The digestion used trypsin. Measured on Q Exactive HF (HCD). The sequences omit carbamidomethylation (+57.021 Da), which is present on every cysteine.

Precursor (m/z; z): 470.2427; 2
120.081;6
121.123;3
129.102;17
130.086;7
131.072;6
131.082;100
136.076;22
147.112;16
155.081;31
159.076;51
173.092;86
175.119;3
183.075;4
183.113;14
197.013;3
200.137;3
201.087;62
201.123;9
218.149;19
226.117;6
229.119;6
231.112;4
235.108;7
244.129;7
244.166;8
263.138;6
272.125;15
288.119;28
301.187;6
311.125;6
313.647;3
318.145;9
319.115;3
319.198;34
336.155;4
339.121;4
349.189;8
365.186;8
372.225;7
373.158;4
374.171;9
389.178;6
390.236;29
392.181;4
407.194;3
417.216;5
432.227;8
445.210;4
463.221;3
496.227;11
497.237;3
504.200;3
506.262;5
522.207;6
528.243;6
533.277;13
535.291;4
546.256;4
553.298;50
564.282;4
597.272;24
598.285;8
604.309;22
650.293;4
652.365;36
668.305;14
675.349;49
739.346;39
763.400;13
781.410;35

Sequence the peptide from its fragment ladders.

A neutral mass of 938.471 Da follows from the precursor at m/z 470.2427 with charge 2+.

y series, read from the C-terminus, beginning at water plus a proton (19.018):
y1 147.112: +128.094 = K
y2 218.149: +71.037 = A
y3 319.198: +101.049 = T
y4 390.236: +71.038 = A
y5 553.298: +163.062 = Y
y6 652.365: +99.067 = V
y7 781.410: +129.045 = E
The gap from the last y ion to the whole peptide (MH+) is 158.07, which corresponds to possibly A + S, or G + T

Start at 1.007 (a proton) and follow the b series from the N-terminus:
b2 159.076: +158.069 = possibly A + S, or G + T
b3 288.119: +129.043 = E

These singly charged ions give only part of the sequence: [158.069 Da]EVYATAK.

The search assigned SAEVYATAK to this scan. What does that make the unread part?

158.069 Da is SA, whose residues add up to 158.069.
The whole peptide comes to 938.471 Da, against 938.471 measured.

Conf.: 99%
What each peak is: 131.082 = a2 | 173.092 = int(AT) | 201.087 = int(AE) | 159.076 = b2 | 553.298 = y5 | 652.365 = y6 | 781.410 = y7 | 319.198 = y3 | 155.081 = int(AT-H2O) | 390.236 = y4 | 288.119 = b3 | 136.076 = imm(Y) | 218.149 = y2 | 129.102 = y1-H2O | 147.112 = y1 | 763.400 = y7-H2O | 318.145 = int(YAT-H2O) | 201.123 = y2-NH3 | 374.171 = int(EVY-H2O) | 235.108 = int(YA) | 130.086 = y1-NH3 | 372.225 = y4-H2O | 244.129 = int(ATA) | 301.187 = y3-H2O | 229.119 = int(EV) | 263.138 = int(VY) | 226.117 = int(ATA-H2O) | 336.155 = int(YAT) | 535.291 = y5-H2O | 183.075 = int(AE-H2O) | 392.181 = int(EVY) | 407.194 = int(YATA) | 463.221 = int(AEVY) | 200.137 = y2-H2O